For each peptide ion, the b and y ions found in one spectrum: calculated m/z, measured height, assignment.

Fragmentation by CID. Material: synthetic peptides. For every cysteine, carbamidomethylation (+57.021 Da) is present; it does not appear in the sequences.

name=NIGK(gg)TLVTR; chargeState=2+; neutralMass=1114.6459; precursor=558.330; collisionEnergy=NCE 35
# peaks
175.119;30 = y1
228.134;150 = b2
276.167;210 = y2
285.156;20 = b3
371.216;20 = b6^2+
375.235;180 = y3
416.256;40 = y6^2+
444.767;390 = y7^2+
488.319;120 = y4
501.309;430 = y8^2+
527.294;240 = b4
589.367;460 = y5
628.341;30 = b5
741.425;80 = b6
831.505;90 = y6
840.494;120 = b7
888.526;999 = y7
941.541;40 = b8
$$$$

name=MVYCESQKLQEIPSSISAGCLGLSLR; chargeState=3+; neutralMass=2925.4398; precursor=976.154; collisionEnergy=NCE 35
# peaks
288.203;59 = y2
375.235;367 = y3
394.180;29 = b3
488.319;250 = y4
513.723;59 = b8^2+
545.341;353 = y5
570.265;44 = b9^2+
617.335;29 = y12^2+
634.294;206 = b10^2+
658.425;176 = y6
683.253;59 = b5
698.815;955 = b11^2+
709.377;955 = y14^2+
755.357;617 = b12^2+
765.919;88 = y15^2+
770.285;29 = b6
803.884;15 = b13^2+
818.455;279 = y7
830.440;44 = y16^2+
847.400;59 = b14^2+
875.477;999 = y8
890.916;73 = b15^2+
894.470;59 = y17^2+
898.343;73 = b7
946.514;338 = y9
947.458;411 = b16^2+
951.012;44 = y18^2+
990.974;29 = b17^2+
1015.059;15 = y19^2+
1026.438;235 = b8
1033.546;867 = y10
1055.003;176 = b19^2+
1135.019;15 = b20^2+
1139.522;132 = b9
1146.630;147 = y11
1233.662;59 = y12
1267.141;29 = y23^2+
1267.581;176 = b10
1320.694;382 = y13
1348.673;29 = y24^2+
1376.671;176 = b25^2+
1396.624;147 = b11
1398.207;88 = y25^2+
1417.747;632 = y14
1509.708;646 = b12
1530.831;15 = y15
1893.908;15 = b16
$$$$

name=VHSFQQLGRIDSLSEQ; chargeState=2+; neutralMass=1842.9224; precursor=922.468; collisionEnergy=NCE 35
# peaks
276.119;10 = y2
324.167;40 = b3
363.151;70 = y3
471.235;10 = b4
476.235;30 = y4
527.283;20 = b9^2+
563.267;80 = y5
583.825;30 = b10^2+
599.294;70 = b5
641.339;80 = b11^2+
678.294;40 = y6
684.855;170 = b12^2+
727.352;210 = b6
741.397;509 = b13^2+
784.913;350 = b14^2+
791.378;60 = y7
804.405;20 = y14^2+
840.436;999 = b7
849.434;999 = b15^2+
872.934;190 = y15^2+
897.458;60 = b8
947.479;70 = y8
1004.501;300 = y9
1053.559;190 = b9
1117.585;160 = y10
1166.643;290 = b10
1245.643;150 = y11
1281.670;490 = b11
1368.702;100 = b12
1373.702;70 = y12
1481.786;350 = b13
1520.770;150 = y13
1568.818;60 = b14
1607.802;420 = y14
1697.861;40 = b15
$$$$

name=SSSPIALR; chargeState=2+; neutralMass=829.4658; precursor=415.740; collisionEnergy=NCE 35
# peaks
175.119;363 = y1
262.103;182 = b3
285.192;500 = y5^2+
288.203;136 = y2
359.240;136 = y3
372.224;45 = y7^2+
472.324;182 = y4
543.277;45 = b6
569.377;999 = y5
656.409;726 = y6
$$$$

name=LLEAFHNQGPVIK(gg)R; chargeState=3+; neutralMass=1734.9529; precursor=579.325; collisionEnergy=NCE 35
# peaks
227.175;70 = b2
356.218;20 = b3
363.735;70 = y5^2+
392.245;30 = y6^2+
417.257;30 = y2
427.255;10 = b4
477.246;10 = b8^2+
505.756;30 = b9^2+
530.341;60 = y3
554.283;10 = b10^2+
603.817;10 = b11^2+
629.409;20 = y4
655.360;100 = y10^2+
690.878;180 = y11^2+
726.462;70 = y5
755.400;999 = y12^2+
783.484;30 = y6
811.942;60 = y13^2+
953.484;10 = b8
1010.505;20 = b9
$$$$

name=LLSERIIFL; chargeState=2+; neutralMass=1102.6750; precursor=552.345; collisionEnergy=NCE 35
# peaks
227.175;100 = b2
279.170;509 = y2
314.207;10 = b3
392.254;40 = y3
413.263;40 = b7^2+
439.261;40 = y7^2+
443.250;10 = b4
486.797;529 = b8^2+
495.803;50 = y8^2+
505.338;20 = y4
599.351;30 = b5
661.440;30 = y5
712.435;130 = b6
790.482;30 = y6
825.519;999 = b7
877.514;490 = y7
972.588;170 = b8
990.598;10 = y8
$$$$

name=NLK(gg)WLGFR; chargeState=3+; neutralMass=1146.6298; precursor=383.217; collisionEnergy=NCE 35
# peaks
175.119;679 = y1
190.108;140 = y3^2+
228.134;390 = b2
235.640;180 = b3^2+
246.650;390 = y4^2+
322.187;290 = y2
328.679;599 = b4^2+
339.690;470 = y5^2+
379.209;999 = y3
413.732;320 = b6^2+
460.759;559 = y6^2+
470.272;270 = b3
487.266;110 = b7^2+
492.293;470 = y4
517.301;589 = y7^2+
656.351;270 = b4
678.372;160 = y5
769.436;40 = b5
$$$$

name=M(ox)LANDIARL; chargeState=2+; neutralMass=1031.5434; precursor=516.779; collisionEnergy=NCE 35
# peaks
261.127;460 = b2
288.203;190 = y2
332.164;330 = b3
359.240;390 = y3
386.719;20 = y7^2+
443.261;150 = y8^2+
446.207;90 = b4
451.232;959 = b8^2+
472.324;270 = y4
561.234;130 = b5
587.351;220 = y5
674.318;70 = b6
701.394;729 = y6
745.355;50 = b7
772.431;999 = y7
885.515;50 = y8
901.456;20 = b8
$$$$

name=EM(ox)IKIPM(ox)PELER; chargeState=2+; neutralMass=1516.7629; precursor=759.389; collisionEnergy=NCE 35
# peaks
277.085;30 = b2
390.169;40 = b3
417.246;20 = y3
444.218;20 = y7^2+
486.748;10 = b8^2+
500.760;70 = y8^2+
518.264;50 = b4
546.288;30 = y4
551.270;10 = b9^2+
564.808;60 = y9^2+
621.350;70 = y10^2+
631.348;270 = b5
643.341;80 = y5
672.333;20 = b11^2+
694.867;210 = y11^2+
728.401;999 = b6
790.376;20 = y6
875.437;20 = b7
887.429;979 = y7
972.489;10 = b8
1000.513;240 = y8
1101.532;20 = b9
1128.608;70 = y9
1241.692;40 = y10
1343.659;20 = b11
$$$$